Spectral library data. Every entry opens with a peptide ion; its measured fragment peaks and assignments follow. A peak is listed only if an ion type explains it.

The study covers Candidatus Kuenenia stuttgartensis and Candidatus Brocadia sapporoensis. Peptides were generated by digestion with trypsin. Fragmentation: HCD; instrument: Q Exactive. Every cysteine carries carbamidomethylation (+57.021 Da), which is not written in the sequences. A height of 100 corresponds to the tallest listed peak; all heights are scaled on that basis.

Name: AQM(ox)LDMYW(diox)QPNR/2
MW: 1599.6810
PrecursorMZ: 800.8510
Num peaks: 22
136.076 29 imm(Y)
175.120 37 y1
183.077 28 b2-NH3
200.104 69 b2
233.132 26 M(ox)L-CO internal
261.129 27 M(ox)L internal
272.136 9 y2-NH3
283.142 14 b3-CH4SO
330.114 12 b3-NH3
347.139 37 b3
369.188 26 y3-NH3
376.157 25 M(ox)LD internal
386.216 100 y3
496.265 15 y4-H2O
497.248 28 y4-NH3
514.276 73 y4
732.342 29 y5
895.411 37 y6
1026.450 38 y7
1141.485 44 y8
1254.564 31 y9
1337.602 28 y10-CH4SO
Confidence: 0.90

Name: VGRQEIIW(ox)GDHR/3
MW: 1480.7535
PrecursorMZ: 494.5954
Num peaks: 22
110.072 15 imm(H)
129.103 12 a2
175.120 32 y1
285.654 6 b5++
294.169 5 y2-H2O
295.152 4 y2-NH3
312.179 100 y2
334.649 10 y5-H2O++
342.195 4 b6++
343.655 8 y5++
441.259 4 b4
471.234 7 GRQE internal
484.229 23 y4
542.307 9 a5
570.301 56 b5
655.391 9 a6
668.287 4 y5-H2O
683.386 40 b6
686.302 34 y5
768.473 14 a7
796.471 15 b7
799.386 9 y6
Confidence: 0.90